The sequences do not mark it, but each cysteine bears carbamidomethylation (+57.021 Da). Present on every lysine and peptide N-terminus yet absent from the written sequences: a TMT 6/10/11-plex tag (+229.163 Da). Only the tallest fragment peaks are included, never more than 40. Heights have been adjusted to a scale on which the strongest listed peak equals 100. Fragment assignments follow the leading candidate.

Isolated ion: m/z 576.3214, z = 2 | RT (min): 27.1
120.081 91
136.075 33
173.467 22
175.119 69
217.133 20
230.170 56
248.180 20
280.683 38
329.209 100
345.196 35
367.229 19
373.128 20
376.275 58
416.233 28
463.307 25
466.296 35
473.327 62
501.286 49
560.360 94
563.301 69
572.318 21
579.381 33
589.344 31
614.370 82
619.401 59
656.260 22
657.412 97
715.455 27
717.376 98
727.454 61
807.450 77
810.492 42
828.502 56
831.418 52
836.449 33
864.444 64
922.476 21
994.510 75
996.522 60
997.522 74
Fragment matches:
mz,ion
175.119,y1 +R
589.344,y5
807.450,y7 +AF
345.196,b1 +D
416.233,b2 +A
563.301,b3 +F
717.376,b5 +PG
864.444,b6 +F
572.318,y5-NH3
836.449,a6
120.081,immonium F
230.170,whole tag
Peptide call: DAFPGFLR, high, 99%
Mods: only the fixed ones | Chemical formula: C52[13C]4H83N12[15N]O13 | Calculated monoisotopic mass: 1150.6338 Da | Error: -4.8 ppm | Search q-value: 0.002 | Species: Chaetomium thermophilum | Residues the ladder does not order: P4-G5
Likely interfering peptide: AAEILTPFPPSK [z=3] - y1 376.275, y2 463.307, b3 501.286, y3 560.360, b4 614.370, y4 657.412, b5 727.454, b6 828.502

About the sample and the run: Derived from Thermochaetoides thermophila. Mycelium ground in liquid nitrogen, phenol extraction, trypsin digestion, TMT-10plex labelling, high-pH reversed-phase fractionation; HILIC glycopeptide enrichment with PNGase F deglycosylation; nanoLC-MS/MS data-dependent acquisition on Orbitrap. Sample conditions: strain: CGMCC 3.17990; material: mycelium; medium: CCM medium; time: 3 days growth; temperature: 30, 50 and 55 °C mixed in one TMT set; fraction: 15. The enzyme used for digestion was trypsin. The spectra come from Q Exactive Plus, and fragmentation was by HCD.